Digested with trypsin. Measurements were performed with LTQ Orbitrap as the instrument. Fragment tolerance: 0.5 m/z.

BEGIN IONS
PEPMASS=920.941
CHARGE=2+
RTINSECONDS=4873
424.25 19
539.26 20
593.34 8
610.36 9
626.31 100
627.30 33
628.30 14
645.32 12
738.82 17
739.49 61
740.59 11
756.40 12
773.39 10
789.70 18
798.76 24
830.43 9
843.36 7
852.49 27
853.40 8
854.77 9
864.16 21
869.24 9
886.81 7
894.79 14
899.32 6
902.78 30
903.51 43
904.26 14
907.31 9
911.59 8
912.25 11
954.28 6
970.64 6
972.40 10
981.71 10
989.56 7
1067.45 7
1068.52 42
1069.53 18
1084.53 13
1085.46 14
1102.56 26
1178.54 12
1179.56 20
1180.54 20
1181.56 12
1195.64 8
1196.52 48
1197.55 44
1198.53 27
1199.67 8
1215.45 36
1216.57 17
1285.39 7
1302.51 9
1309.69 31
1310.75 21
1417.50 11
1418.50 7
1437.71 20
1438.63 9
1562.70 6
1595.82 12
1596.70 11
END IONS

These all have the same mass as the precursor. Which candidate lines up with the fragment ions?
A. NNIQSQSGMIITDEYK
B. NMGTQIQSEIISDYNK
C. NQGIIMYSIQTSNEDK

Chosen: B (NMGTQIQSEIISDYNK). Matched b and y ions stand at 2 for A, 20 for B and 2 for C.

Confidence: very strong
Annotated peaks:
626.31,y5
739.49,y6
1196.52,y10
1197.55,y10 13C
1068.52,y9
1215.45,b11
627.30,y5 13C
1309.69,y11
852.49,y7
1102.56,b10
1310.75,y11 13C
864.16,y15++
1179.56,y10-NH3
539.26,y4
1437.71,y12
424.25,y3
1069.53,y9 13C
1216.57,b11 13C
1085.46,b10-NH3
1084.53,b10-H2O
1595.82,y14
645.32,b6
756.40,b7-NH3
912.25,parent-H2O++
740.59,y6 13C
1596.70,y14 13C
773.39,b7
972.40,b9-NH3
1438.63,y12 13C
1302.51,b12
853.40,y7 13C
843.36,b8-NH3
989.56,b9
1562.70,b14-H2O